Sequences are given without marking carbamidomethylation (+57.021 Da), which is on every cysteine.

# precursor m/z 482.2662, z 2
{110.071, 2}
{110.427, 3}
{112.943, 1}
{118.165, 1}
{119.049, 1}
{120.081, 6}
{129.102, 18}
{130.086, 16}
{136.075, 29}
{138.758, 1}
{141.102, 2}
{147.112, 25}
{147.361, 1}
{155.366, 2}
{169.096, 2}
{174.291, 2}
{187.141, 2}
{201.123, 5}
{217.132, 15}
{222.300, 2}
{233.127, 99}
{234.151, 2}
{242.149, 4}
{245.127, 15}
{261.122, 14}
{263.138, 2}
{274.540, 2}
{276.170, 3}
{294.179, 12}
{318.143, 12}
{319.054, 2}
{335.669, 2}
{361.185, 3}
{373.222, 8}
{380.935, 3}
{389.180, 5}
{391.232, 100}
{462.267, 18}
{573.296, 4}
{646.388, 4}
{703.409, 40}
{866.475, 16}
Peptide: PYGALAPFK
Match confidence: confident, 99%
Lower-ranked matches: n/a
Mods: none; Elemental formula: C48H70N10O11; Precursor error: -4.9 ppm; Matched intensity: 93%; Bond coverage: 8 of 8; Source protein: Coiled-coil domain-containing protein 146 (CCDC146, Q8IYE0); Residues: 926-934; Observed mass: 962.518 Da; Order not shown by the fragments: none
Matched peaks:
{110.071, 2} n/a
{110.427, 3} n/a
{112.943, 1} n/a
{118.165, 1} n/a
{119.049, 1} n/a
{120.081, 6} F immonium
{129.102, 18} y1-H2O
{130.086, 16} y1-NH3
{136.075, 29} Y immonium
{138.758, 1} n/a
{141.102, 2} internal AP-CO
{147.112, 25} y1
{147.361, 1} n/a
{155.366, 2} n/a
{169.096, 2} internal AP
{174.291, 2} n/a
{187.141, 2} n/a
{201.123, 5} n/a
{217.132, 15} internal PF-CO
{222.300, 2} n/a
{233.127, 99} a2
{234.151, 2} n/a
{242.149, 4} internal GAL
{245.127, 15} internal PF
{261.122, 14} b2
{263.138, 2} n/a
{274.540, 2} n/a
{276.170, 3} y2-H2O
{294.179, 12} y2
{318.143, 12} b3
{319.054, 2} n/a
{335.669, 2} n/a
{361.185, 3} a4
{373.222, 8} y3-H2O
{380.935, 3} n/a
{389.180, 5} b4
{391.232, 100} y3
{462.267, 18} y4
{573.296, 4} b6
{646.388, 4} y6
{703.409, 40} y7
{866.475, 16} y8

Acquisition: Species sampled: Homo sapiens. Protease used: trypsin. Fragmentation = HCD.